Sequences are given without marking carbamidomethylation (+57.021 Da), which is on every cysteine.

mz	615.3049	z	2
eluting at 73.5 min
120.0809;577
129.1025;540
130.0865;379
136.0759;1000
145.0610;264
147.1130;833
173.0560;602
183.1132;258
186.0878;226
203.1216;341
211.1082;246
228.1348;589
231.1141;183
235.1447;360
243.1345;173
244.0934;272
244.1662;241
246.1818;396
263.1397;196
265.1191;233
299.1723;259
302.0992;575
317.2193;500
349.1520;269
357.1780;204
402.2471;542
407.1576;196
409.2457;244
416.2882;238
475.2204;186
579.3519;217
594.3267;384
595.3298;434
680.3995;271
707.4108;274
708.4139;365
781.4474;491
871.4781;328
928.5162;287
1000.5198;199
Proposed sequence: DGEFTTYVAVK
Conf.: 99%
Elemental formula: C56H84N12O19 | Monoisotopic mass: 1228.5976 Da | Matched intensity: 55% | Bonds covered: 9 of 10 | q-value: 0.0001 | Protein: HicB family protein (HMPREF0397_0611, D5RBM6) | Species: Fusobacterium nucleatum | Precursor neutral mass: 1228.595 Da
Marked peaks: 120.0809 imm. F, 129.1025 y1-H2O, 130.0865 y1-NH3, 136.0759 imm. Y, 145.0610 a2, 147.1130 y1, 173.0560 b2, 235.1447 YV-CO internal, 246.1818 y2, 263.1397 YV internal, 265.1191 TY internal, 302.0992 b3, 317.2193 y3, 416.2882 y4, 579.3519 y5, 680.3995 y6, 781.4474 y7, 928.5162 y8
Probably co-isolated: INEYLGQYVK, charge 2, m/z 613.83; its peaks: 228.1348 b2, 357.1780 b3, 409.2457 y3, 594.3267 y5, 707.4108 y6

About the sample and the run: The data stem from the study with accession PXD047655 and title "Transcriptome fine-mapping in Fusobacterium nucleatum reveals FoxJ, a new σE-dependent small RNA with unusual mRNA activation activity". Origin (species): Fusobacterium nucleatum subsp. nucleatum ATCC 23726. Recorded for this sample: strain: ATCC 23726; material: cells; genome: NZ_CP028109.1. The protein sample was treated with trypsin for digestion. Fragmentation by HCD; spectra measured on Orbitrap Fusion.